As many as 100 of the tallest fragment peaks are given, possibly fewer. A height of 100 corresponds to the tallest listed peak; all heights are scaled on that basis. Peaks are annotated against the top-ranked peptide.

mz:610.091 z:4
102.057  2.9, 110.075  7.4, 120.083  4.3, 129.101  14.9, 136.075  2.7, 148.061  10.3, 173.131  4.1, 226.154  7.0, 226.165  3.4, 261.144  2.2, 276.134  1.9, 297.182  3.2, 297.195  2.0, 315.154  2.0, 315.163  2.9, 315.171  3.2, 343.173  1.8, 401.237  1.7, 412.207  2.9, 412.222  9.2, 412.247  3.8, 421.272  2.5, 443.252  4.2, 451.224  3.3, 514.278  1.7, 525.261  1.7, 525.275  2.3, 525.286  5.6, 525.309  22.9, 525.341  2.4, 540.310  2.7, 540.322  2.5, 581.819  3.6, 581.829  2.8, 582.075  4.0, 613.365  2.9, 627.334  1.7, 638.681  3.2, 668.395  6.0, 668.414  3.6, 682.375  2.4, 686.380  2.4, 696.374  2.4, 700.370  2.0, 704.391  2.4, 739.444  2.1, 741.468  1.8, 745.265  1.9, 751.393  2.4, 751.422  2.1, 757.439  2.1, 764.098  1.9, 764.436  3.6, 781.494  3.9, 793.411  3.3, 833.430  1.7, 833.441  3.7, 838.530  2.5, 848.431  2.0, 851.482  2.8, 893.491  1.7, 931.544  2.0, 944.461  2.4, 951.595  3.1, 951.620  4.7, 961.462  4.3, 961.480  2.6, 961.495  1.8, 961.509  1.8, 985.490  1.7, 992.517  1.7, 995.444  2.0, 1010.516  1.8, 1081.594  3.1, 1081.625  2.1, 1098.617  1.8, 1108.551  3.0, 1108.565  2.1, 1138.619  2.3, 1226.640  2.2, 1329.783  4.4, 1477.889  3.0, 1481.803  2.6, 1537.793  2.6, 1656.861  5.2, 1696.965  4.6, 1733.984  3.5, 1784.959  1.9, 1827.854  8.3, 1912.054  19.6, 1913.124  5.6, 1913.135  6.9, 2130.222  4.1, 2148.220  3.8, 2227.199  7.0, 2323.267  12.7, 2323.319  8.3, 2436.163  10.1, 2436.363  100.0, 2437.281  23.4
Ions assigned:
ion	m/z
y(1) +E	148.061
y(2) +L	261.144
y(6)	704.391
y(7) +E	833.430
y(8) +Q	961.480
y(9) +F	1108.551
y(13)(2+)	793.411
y(14) +A	1656.861
y(15) +K	1784.959
y(18)(3+) +ADK	700.370
y(19) +K	2227.199
y(20)(4+) +P	581.819
b(5)	525.309
b(7) +KK	781.494
b(9) +AV	951.595
b(12) +IQH	1329.783
b(15) +FQE	1733.984
b(16)(2+) +K	931.544
b(20)(3+)	764.098
y(6)-H2O	686.380
y(8)-NH3	944.461
immonium F	120.083
y(20)(4+) isotope	582.075
b(20)(3+) isotope	764.436
Candidates:
1) LPKADKKAVIQHFQEKVESLE: firm
Molecular formula: C110H181N29O33; Share of listed intensity explained: 20%; Cleavages seen: 15 of 20; Precursor neutral mass: 2436.335 Da; Order not shown by the fragments: A4-D5, I10-H12, V17-S19

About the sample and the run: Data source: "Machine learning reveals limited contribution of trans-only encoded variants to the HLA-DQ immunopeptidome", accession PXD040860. Sample from Homo sapiens. Experimental condition: run type: fraction series; strain: IHW09072; material: HLA-homozygous B lymphoblastoid cells; medium: RPMI with 15% fetal bovine serum and sodium pyruvate; extract: HLA-DQ-bound peptides (SPVL3 antibody affinity eluate); fraction: RP-HPLC fraction 22. Peptides analyzed as is, no protease digest. Instrument | TripleTOF 5600.